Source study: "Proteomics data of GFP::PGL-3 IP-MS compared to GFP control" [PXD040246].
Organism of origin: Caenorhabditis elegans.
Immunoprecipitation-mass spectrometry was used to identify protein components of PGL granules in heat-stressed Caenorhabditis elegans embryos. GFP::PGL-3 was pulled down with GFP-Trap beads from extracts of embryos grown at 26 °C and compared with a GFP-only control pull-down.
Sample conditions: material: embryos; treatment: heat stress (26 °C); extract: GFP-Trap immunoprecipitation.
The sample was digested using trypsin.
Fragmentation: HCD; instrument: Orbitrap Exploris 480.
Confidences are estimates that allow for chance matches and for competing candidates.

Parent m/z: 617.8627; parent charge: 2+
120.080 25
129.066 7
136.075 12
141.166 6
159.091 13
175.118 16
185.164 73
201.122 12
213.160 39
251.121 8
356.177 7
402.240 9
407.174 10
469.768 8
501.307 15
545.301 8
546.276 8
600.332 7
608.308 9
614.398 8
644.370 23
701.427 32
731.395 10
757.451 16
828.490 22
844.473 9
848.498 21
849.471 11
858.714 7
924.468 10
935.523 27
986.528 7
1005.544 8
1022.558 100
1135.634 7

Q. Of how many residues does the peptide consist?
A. Number of residues: 11.

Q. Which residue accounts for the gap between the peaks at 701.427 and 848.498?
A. The spacing comes out at 147.071. That corresponds to phenylalanine (F), residue mass 147.068.

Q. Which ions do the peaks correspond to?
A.
* 175.118 = y1
* 402.240 = y3
* 501.307 = y4
* 614.398 = y5
* 701.427 = y6
* 848.498 = y7
* 935.523 = y8
* 1022.558 = y9
* 1135.634 = y10
* 213.160 = b2
* 1005.544 = y9-NH3
* 185.164 = a2
* 201.122 = int. LS
* 120.080 = imm. F

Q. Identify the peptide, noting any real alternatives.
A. {"VLSSFSLVNIR": "very strong"}

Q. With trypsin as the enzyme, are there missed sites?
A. Count: 0.

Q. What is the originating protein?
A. Rab GTPase-activating protein tbc-11 (tbc-11, H2KZZ6), residues 72 to 82.